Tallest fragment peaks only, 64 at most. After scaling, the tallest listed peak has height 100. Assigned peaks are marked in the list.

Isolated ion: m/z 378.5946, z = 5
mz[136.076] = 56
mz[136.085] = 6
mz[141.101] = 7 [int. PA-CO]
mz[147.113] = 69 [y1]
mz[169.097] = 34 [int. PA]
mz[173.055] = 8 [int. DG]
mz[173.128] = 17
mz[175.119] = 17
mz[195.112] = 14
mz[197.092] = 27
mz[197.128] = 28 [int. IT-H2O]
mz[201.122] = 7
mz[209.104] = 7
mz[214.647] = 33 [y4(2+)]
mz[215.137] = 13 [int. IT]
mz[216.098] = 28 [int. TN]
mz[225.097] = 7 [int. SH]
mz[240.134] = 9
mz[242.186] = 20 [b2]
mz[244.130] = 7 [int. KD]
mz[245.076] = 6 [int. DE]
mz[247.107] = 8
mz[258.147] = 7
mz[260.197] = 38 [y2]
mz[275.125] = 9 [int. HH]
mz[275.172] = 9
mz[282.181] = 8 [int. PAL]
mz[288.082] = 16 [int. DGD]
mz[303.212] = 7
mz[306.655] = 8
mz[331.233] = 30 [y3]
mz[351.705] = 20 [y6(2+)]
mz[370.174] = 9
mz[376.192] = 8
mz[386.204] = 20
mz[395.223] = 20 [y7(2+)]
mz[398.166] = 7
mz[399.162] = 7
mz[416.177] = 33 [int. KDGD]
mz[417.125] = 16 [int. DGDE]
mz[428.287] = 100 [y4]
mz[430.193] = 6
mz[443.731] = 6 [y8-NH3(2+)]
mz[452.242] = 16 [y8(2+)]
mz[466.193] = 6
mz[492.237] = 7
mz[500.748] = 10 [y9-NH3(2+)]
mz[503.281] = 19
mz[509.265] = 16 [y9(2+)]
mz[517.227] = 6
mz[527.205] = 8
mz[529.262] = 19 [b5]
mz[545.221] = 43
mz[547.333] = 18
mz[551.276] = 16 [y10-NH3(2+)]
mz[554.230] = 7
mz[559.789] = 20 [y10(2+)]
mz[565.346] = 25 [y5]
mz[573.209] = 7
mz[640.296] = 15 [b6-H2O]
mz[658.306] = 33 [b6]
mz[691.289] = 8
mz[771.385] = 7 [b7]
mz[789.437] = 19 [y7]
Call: LKDGDEITNNSHHPALK
Posterior probability: 99%
Mods: none
Molecular formula: C80H129N25O28
Theoretical neutral mass: 1887.9439 Da
Error: -3.8 ppm
Matched intensity: 66%
Precursor neutral mass: 1887.937 Da

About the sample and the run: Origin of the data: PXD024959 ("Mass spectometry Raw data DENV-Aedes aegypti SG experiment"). Species in the dataset: Aedes aegypti and Dengue virus. The enzyme used for digestion was trypsin.